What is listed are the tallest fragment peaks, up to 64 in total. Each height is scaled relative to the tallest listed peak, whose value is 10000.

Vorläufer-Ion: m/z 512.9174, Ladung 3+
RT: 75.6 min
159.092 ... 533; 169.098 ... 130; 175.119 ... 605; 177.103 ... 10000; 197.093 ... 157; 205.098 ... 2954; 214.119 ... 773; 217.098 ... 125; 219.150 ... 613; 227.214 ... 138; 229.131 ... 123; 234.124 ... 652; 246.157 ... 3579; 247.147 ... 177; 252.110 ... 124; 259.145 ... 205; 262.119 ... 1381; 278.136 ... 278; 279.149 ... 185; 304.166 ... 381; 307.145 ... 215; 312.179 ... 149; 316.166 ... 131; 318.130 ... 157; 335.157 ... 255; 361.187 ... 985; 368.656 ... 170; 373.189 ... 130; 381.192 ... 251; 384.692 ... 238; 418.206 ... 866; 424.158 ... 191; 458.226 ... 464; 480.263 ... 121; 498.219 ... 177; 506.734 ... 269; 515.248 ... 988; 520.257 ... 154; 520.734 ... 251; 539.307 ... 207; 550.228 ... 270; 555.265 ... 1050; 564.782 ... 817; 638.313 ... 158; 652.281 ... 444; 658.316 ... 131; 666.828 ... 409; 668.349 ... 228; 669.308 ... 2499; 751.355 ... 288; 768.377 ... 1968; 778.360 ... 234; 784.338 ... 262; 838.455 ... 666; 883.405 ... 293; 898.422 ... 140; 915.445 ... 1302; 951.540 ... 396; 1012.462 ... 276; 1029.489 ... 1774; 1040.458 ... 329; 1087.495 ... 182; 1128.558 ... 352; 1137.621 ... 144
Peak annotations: y1 = 175.119, a2 = 177.103, b2 = 205.098, internal VN = 214.119, y2-17 = 229.131, a3 = 234.124, y2 = 246.157, internal NH = 252.110, b3 = 262.119, y5^2 = 278.136, internal GFV = 304.166, y6^2 = 335.157, y3 = 361.187, y7^2 = 384.692, y4 = 418.206, internal NHGD = 424.158, y8^2 = 458.226, y9-17^2 = 506.734, y9^2 = 515.248, y5 = 555.265, y10^2 = 564.782, y11^2 = 638.313, y6-17 = 652.281, y12-17^2 = 658.316, y12^2 = 666.828, y6 = 669.308, b7-18 = 751.355, y7 = 768.377, y8-17 = 898.422, y8 = 915.445, y9-17 = 1012.462, y9 = 1029.489, y10 = 1128.558
Candidate: GFGFVNFVNHGDAR
Match probability: 99%
Precursor mass error: +2.2 ppm
Share of listed intensity explained: 83%
Species: Danio rerio
Order taken from the database: G1-F2
Likely interfering peptide: GFGTPEGEHWLGLENIHR/4 at m/z 513.00, with y2 = 312.179, y4 = 539.307, y5 = 668.349, y7 = 838.455, y8 = 951.540, y9 = 1137.621

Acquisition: The analysed material came from Danio rerio. enzyme=trypsin. MS/MS fragmentation: HCD.